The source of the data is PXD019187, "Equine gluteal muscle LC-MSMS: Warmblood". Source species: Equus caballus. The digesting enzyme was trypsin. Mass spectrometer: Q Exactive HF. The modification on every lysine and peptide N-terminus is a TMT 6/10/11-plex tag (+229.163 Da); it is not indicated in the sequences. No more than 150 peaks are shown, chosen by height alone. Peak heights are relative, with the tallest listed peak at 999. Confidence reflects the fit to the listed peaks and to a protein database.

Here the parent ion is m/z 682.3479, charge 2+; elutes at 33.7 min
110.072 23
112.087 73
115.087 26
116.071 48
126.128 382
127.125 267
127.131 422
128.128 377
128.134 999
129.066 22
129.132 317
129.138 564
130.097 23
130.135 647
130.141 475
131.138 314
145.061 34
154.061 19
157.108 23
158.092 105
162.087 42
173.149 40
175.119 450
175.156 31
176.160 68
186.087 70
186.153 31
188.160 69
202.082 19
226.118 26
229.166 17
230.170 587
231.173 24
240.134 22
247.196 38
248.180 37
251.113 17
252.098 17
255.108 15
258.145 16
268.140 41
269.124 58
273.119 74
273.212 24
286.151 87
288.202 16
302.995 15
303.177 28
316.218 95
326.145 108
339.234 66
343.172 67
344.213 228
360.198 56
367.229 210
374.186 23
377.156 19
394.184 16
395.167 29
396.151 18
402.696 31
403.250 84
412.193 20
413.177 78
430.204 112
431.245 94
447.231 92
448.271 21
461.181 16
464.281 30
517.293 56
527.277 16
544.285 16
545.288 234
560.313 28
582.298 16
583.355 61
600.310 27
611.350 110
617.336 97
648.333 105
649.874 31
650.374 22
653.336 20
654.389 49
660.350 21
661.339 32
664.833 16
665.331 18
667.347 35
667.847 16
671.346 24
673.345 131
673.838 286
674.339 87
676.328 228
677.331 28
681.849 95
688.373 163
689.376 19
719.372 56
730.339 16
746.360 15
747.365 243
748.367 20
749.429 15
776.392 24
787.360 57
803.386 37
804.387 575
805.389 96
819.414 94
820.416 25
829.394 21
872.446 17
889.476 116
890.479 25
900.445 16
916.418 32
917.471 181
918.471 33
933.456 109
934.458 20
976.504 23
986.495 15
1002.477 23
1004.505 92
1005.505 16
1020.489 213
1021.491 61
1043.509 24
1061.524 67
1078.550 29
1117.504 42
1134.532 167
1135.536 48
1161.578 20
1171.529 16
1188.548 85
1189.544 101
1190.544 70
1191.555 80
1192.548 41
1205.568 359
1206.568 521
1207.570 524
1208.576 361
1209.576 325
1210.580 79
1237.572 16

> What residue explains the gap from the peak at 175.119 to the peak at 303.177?
Here the gap is 128.058, a match for glutamine (Q) with its residue mass of 128.059.

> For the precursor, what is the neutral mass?
Subtract 1.00728 from the m/z and multiply the result by 2: 1362.681 Da.

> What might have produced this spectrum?
NSNMAGISGQR
Posterior probability: 0.99

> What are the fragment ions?
- 128.134: reporter
- 130.135: reporter
- 230.170: whole tag
- 804.387: b6
- 129.138: reporter
- 130.141: reporter
- 175.119: y1
- 127.131: reporter
- 126.128: reporter
- 128.128: reporter
- 129.132: reporter
- 131.138: reporter
- 673.838: precursor-NH3++
- 127.125: reporter
- 747.365: b5
- 545.288: b3
- 676.328: b4
- 344.213: b1
- 1020.489: y10
- 917.471: b7
- 688.373: y7
- 673.345: precursor-H2O++
- 889.476: a7
- 430.204: y4-NH3
- 933.456: y9
- 158.092: y1-NH3
- 648.333: a4
- 617.336: y6
- 805.389: b6 M+1
- 316.218: a1
- 431.245: b2
- 819.414: y8
- 447.231: y4
- 1004.505: b8
- 286.151: y2-NH3
- 674.339: precursor-NH3++ M+1
- 403.250: a2
- 273.119: SGQ internal
- 112.087: imm. R-NH3
- 186.087: GQ internal
- 343.172: y3-NH3
- 1061.524: b9
- 1021.491: y10 M+1
- 787.360: b6-NH3
- 719.372: a5
- 517.293: a3
- 360.198: y3
- 145.061: SG internal
- 918.471: b7 M+1
- 560.313: y5
- 303.177: y2
- 677.331: b4 M+1
- 600.310: y6-NH3
- 890.479: a7 M+1
- 820.416: y8 M+1
- 776.392: a6
- 231.173: whole tag M+1
- 1043.509: b9-H2O
- 671.346: y7-NH3
- 1002.477: y10-H2O
- 157.108: y1-H2O
- 976.504: a8
- 129.066: AG internal
- 240.134: GIS-H2O internal
- 748.367: b5 M+1
- 934.458: y9 M+1
- 202.082: SN internal
- 689.376: y7 M+1
- 258.145: GIS internal
- 900.445: b7-NH3
- 527.277: b3-H2O
- 1005.505: b8 M+1
- 730.339: b5-NH3
- 986.495: b8-H2O
- 255.108: SGQ-H2O internal